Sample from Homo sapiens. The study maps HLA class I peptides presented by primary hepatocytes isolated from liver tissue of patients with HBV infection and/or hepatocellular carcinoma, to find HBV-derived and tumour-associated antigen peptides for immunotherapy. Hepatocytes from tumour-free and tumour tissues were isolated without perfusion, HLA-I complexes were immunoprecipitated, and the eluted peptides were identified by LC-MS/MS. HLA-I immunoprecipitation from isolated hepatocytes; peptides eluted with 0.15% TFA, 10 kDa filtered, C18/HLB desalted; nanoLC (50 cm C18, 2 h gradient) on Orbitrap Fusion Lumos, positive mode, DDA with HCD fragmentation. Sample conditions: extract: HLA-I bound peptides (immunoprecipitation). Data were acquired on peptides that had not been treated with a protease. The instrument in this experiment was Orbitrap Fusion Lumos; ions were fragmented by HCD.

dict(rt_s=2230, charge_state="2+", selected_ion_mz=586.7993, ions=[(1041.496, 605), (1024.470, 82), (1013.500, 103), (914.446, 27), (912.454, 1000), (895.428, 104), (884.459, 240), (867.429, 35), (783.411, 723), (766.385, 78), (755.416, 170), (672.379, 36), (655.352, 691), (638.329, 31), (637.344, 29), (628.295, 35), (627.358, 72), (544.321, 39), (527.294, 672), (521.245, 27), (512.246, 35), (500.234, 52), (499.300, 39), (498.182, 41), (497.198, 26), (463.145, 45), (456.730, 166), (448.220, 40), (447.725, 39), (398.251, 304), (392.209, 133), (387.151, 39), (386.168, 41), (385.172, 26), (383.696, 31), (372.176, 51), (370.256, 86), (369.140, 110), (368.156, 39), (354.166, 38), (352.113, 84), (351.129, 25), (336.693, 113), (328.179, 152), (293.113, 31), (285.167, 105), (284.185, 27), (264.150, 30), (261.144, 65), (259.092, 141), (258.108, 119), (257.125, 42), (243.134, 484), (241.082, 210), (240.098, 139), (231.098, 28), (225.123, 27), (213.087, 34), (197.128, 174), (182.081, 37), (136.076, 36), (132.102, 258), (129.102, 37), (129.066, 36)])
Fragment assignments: 132.102 y(1) | 231.098 internal-EE-CO | 240.098 internal-EQ-H2O | 241.082 internal-EE-H2O | 243.134 y(2)-H2O | 257.125 internal-QQ | 258.108 internal-EQ | 259.092 internal-EE | 261.144 y(2) | 264.150 b(4)^2+ | 285.167 b(2) | 328.179 b(5)^2+ | 368.156 internal-EQQ-H2O | 369.140 internal-QEE-H2O | 370.256 a(3) | 372.176 y(3)-H2O | 383.696 b(6)-NH3^2+ | 386.168 internal-EQQ | 387.151 internal-QEE | 392.209 b(6)^2+ | 398.251 b(3) | 447.725 b(7)-H2O^2+ | 448.220 b(7)-NH3^2+ | 456.730 b(7)^2+ | 499.300 a(4) | 500.234 y(4)-H2O | 512.246 b(8)-H2O^2+ | 527.294 b(4) | 627.358 a(5) | 628.295 y(5)-H2O | 637.344 b(5)-H2O | 638.329 b(5)-NH3 | 655.352 b(5) | 755.416 a(6) | 766.385 b(6)-NH3 | 783.411 b(6) | 884.459 a(7) | 895.428 b(7)-NH3 | 912.454 b(7) | 1013.500 a(8) | 1024.470 b(8)-NH3 | 1041.496 b(8)
ID: RQLEQQEEI
Estimated confidence: 0.99
Modified residues: none | Molecular formula: C48H81N15O19 | Calculated monoisotopic mass: 1171.5833 Da | Mass error: +0.6 ppm | Matched intensity: 88% | Cleavages seen: 7 of 8 | Source protein: Endoplasmic reticulum lectin 1 (ERLEC1, Q96DZ1) | Residues: 275-283 | Taxon: Homo sapiens | Measured neutral mass: 1171.584 Da